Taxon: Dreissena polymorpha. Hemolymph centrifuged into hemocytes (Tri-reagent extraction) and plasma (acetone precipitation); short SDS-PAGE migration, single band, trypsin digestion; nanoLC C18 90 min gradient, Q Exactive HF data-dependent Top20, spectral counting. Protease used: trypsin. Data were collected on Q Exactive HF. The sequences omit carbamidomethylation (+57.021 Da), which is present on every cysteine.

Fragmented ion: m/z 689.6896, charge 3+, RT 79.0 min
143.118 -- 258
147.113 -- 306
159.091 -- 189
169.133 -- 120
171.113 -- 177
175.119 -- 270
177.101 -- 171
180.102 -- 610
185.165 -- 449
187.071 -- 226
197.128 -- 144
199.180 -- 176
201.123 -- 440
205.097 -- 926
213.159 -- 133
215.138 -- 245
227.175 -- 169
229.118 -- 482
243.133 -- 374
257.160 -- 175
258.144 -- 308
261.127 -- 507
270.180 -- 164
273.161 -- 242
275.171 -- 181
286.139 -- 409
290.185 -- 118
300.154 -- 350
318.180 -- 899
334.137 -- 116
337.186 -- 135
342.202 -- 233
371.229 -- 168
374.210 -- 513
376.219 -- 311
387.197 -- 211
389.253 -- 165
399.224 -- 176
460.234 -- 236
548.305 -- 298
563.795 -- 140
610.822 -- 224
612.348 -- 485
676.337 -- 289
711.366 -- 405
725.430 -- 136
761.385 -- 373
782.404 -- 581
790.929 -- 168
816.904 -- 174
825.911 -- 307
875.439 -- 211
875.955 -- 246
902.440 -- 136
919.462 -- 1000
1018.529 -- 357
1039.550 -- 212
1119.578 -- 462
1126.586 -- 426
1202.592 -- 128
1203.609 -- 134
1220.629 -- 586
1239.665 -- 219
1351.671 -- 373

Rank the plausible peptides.
FGIVEGLMTTVHAYTATQK (very strong)

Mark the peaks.
| m/z | ion |
|---|---|
| 147.113 | y1 |
| 275.171 | y2 |
| 376.219 | y3 |
| 548.305 | y5 |
| 711.366 | y6 |
| 782.404 | y7 |
| 919.462 | y8 |
| 460.234 | y8^2+ |
| 1018.529 | y9 |
| 1119.578 | y10 |
| 1220.629 | y11 |
| 610.822 | y11^2+ |
| 1351.671 | y12 |
| 676.337 | y12^2+ |
| 761.385 | y14^2+ |
| 825.911 | y15^2+ |
| 875.439 | y16^2+ |
| 205.097 | b2 |
| 318.180 | b3 |
| 257.160 | y2-18 |
| 258.144 | y2-17 |
| 180.102 | y3-17^2+ |
| 902.440 | y8-17 |
| 1203.609 | y11-17 |
| 816.904 | y15-18^2+ |
| 177.101 | a2 |
| 290.185 | a3 |
| 143.118 | internal-GI-28 |
| 171.113 | internal-GI |
| 185.165 | internal-IV-28 |
| 187.071 | internal-EG |
| 201.123 | internal-TV |
| 213.159 | internal-IV |
| 229.118 | internal-VE |
| 270.180 | internal-GIV |
| 286.139 | internal-VEG |
| 300.154 | internal-EGL |
| 342.202 | internal-IVE |
| 399.224 | internal-GIVE |
Probable co-eluting peptide: LM(+15.99)LLLEVISGEQLPKPDR, charge 3, m/z 689.72; its peaks: y1 175.119, b2 261.127, b3 374.210, y3 387.197, y5 612.348, y6 725.430, y9 1039.550, y10 1126.586, y11 1239.665